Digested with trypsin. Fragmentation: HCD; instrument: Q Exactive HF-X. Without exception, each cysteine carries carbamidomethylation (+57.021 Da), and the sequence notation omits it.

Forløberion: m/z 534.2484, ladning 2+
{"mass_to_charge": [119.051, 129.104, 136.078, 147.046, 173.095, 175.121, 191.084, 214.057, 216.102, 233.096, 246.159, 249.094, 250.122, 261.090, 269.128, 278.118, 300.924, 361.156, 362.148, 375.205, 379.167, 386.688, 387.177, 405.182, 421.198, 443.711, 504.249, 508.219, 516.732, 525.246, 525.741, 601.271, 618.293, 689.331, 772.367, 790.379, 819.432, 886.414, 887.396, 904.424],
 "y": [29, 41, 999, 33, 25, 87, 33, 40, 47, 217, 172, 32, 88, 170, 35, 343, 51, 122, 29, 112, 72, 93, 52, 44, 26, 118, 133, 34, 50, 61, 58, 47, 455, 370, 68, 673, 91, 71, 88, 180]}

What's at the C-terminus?
R, that is, arginine.

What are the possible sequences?
YNTANEEAR [confident, 99%]

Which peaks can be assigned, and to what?
175.121 y_1+, 246.159 y_2+, 375.205 y_3+, 504.249 y_4+, 618.293 y_5+, 689.331 y_6+, 790.379 y_7+, 904.424 y_8+, 278.118 b_2+, 379.167 b_3+, 601.271 y_5-NH3+, 772.367 y_7-H2O+, 386.688 y_7-H2O++, 387.177 y_7-NH3++, 886.414 y_8-H2O+, 887.396 y_8-NH3+, 443.711 y_8-H2O++, 261.090 b_2-NH3+, 361.156 b_3-H2O+, 250.122 a_2+, 525.246 precursor-H2O++, 525.741 precursor-NH3++, 173.095 int TA, 216.102 int NT, 136.078 imm. Y

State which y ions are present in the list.
y1, y2, y3, y4, y5, y6, y7 and y8.